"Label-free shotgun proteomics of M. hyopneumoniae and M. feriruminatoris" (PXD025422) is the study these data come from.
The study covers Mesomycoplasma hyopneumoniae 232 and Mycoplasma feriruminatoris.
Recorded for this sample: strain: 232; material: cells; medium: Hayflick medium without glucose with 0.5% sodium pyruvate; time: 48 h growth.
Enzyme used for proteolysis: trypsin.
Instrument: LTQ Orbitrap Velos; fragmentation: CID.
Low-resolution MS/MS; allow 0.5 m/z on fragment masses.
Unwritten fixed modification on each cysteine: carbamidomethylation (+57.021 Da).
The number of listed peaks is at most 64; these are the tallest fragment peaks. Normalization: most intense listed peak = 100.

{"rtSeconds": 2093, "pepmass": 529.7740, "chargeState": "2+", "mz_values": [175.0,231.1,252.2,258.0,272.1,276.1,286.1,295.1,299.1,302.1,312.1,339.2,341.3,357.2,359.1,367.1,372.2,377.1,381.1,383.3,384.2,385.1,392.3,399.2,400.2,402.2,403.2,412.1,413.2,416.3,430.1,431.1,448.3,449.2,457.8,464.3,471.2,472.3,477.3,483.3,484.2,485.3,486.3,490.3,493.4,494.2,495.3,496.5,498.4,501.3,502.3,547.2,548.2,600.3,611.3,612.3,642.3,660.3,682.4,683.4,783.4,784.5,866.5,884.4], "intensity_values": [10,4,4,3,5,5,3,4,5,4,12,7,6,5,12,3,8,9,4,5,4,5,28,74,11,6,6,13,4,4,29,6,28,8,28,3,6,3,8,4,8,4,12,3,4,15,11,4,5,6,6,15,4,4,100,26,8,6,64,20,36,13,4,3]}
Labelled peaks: 175.0 y(1)+; 258.0 b(3)-H2O+; 276.1 b(3)+; 295.1 y(2)-NH3+; 312.1 y(2)+; 359.1 b(4)-H2O+; 377.1 b(4)+; 381.1 y(3)-H2O+; 392.3 y(7)++; 399.2 y(3)+; 400.2 y(3)+ isotope; 430.1 b(5)-H2O+; 431.1 b(5)-H2O+ isotope; 457.8 y(8)++; 486.3 y(9)++; 494.2 y(4)-H2O+; 547.2 b(6)+; 548.2 b(6)+ isotope; 611.3 y(5)+; 612.3 y(5)+ isotope; 642.3 b(7)-H2O+; 660.3 b(7)+; 682.4 y(6)+; 683.4 y(6)+ isotope; 783.4 y(7)+; 784.5 y(7)+ isotope; 866.5 b(9)-H2O+; 884.4 b(9)+
Plausible peptides:
- SGMTAVISHR [0.99]
Mods: none
Monoisotopic mass: 1057.5339 Da
Bonds covered: 9 of 9
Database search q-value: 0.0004
Source protein: Enolase (eno, Q601S2)
Protein positions: 379-388
Species: Mesomycoplasma hyopneumoniae